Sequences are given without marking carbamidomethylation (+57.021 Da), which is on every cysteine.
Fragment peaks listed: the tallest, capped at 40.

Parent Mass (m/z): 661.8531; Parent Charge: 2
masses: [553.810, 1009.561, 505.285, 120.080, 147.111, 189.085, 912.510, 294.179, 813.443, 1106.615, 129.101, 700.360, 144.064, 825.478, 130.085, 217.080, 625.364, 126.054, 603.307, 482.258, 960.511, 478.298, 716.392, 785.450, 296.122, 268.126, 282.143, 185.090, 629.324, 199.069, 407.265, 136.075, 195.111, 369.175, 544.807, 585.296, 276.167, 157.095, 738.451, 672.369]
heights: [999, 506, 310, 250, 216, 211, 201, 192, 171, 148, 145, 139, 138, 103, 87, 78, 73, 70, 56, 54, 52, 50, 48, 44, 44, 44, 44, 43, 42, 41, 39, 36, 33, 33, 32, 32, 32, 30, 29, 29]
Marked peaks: Imm-F = 120.080, y1-H2O = 129.101, y1-NH3 = 130.085, y1 = 147.111, int PS-CO = 157.095, int PS = 185.090, a2 = 189.085, int PP = 195.111, b2-H2O = 199.069, b2 = 217.080, y2-H2O = 276.167, int PPS = 282.143, y2 = 294.179, b3-H2O = 296.122, int PPSS = 369.175, y3 = 407.265, y4 = 478.298, int PPSSI = 482.258, y9^2 = 505.285, y10-H2O^2 = 544.807, y10^2 = 553.810, int PSSIFA = 603.307, y5 = 625.364, int PPSSIF = 629.324, y6 = 738.451, y7 = 825.478, y8 = 912.510, y9 = 1009.561, y10 = 1106.615
Interpretation: DTPPSSIFALFK [0.99]
PTMs: none | Chemical formula: C63H95N13O18 | Calculated mass: 1321.6918 Da | Matched intensity: 84%

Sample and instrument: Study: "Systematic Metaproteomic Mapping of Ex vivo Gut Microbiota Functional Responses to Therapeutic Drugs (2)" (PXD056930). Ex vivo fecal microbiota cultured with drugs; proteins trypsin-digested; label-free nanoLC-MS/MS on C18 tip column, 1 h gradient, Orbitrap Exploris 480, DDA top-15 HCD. Conditions of this sample: organism: human gut metagenome; material: feces (ex vivo cultured gut microbiota). The digestion used trypsin. For these measurements the instrument was Orbitrap Exploris 480 and fragmentation was done by HCD.